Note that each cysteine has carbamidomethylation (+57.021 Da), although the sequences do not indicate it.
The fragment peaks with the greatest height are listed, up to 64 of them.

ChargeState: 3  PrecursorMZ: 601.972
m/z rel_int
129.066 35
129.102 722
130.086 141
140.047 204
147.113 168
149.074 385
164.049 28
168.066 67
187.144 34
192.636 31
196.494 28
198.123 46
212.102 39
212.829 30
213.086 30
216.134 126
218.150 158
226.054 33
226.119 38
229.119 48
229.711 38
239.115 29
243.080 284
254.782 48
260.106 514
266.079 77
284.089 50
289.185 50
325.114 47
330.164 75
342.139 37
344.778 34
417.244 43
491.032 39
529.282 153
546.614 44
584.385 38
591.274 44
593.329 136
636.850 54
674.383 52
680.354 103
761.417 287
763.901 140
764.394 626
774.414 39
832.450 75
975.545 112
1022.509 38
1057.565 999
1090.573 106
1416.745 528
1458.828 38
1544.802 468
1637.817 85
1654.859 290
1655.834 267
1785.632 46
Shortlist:
  MQQGSSKPQASSGLQAAK (secure)
Mods: none
Explained intensity: 75%
Bond coverage: 12 of 17
Protein match: Uncharacterized protein (NEMVEDRAFT_v1g178940, A7RK66)
Organism: Nematostella vectensis
Precursor neutral mass: 1802.894 Da
Ions assigned:
147.113 y1
218.150 y2
289.185 y3
417.244 y4
674.383 y7
761.417 y8
832.450 y9
1057.565 y11
529.282 y11²⁺
593.329 y12²⁺
636.850 y13²⁺
1416.745 y15
1544.802 y16
260.106 b2
129.102 y1-H2O
130.086 y1-NH3
763.901 y16-H2O²⁺
764.394 y16-NH3²⁺
1654.859 y17-H2O
1655.834 y17-NH3
243.080 b2-NH3
198.123 int. PQ-CO
216.134 int. SK
226.119 int. PQ

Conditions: The sample was taken from Nematostella vectensis. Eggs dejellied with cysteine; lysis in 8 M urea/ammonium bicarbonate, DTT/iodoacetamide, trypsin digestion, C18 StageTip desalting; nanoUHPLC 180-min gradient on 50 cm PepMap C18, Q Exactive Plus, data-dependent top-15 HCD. The digest was prepared with trypsin. Processing: isotope clusters collapsed and converted to charge 1; other peaks left as measured.